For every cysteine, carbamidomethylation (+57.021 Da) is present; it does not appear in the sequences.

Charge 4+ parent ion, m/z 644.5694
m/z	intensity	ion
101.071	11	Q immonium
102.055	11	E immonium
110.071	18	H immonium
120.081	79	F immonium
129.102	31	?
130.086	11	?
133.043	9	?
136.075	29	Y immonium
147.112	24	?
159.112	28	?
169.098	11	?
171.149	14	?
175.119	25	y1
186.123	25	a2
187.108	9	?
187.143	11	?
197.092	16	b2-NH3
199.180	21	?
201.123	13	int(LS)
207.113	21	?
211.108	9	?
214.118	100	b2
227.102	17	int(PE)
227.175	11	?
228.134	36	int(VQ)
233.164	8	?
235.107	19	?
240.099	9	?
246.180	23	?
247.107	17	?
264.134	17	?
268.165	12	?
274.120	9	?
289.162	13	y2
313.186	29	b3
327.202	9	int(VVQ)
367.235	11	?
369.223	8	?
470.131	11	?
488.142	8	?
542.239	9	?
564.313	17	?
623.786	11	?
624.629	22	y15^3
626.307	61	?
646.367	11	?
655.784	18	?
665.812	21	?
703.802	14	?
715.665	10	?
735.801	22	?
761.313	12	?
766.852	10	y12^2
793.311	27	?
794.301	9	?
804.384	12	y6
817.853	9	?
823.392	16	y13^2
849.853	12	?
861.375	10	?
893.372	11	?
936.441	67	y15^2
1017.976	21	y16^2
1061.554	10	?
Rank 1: VNVVQYPELSDHEFIEEKENR with an M+1 precursor (90%)
PTMs: none; Bond coverage: 9 of 20; Protein: Anaphase-promoting complex subunit 1 (ANAPC1, Q9H1A4); Neutral mass: 2574.248 Da (M+1 peak)

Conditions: The analysed material came from Homo sapiens. Recorded for this sample: strain: primary erythroid progenitor (CFU-E) cells; material: whole cell lysate; clinical group: healthy donor; treatment: unstimulated, growth factor deprived; method: label-free LC-MS/MS, Q Exactive. Protein cleavage by trypsin. The peptide ions were fragmented by HCD.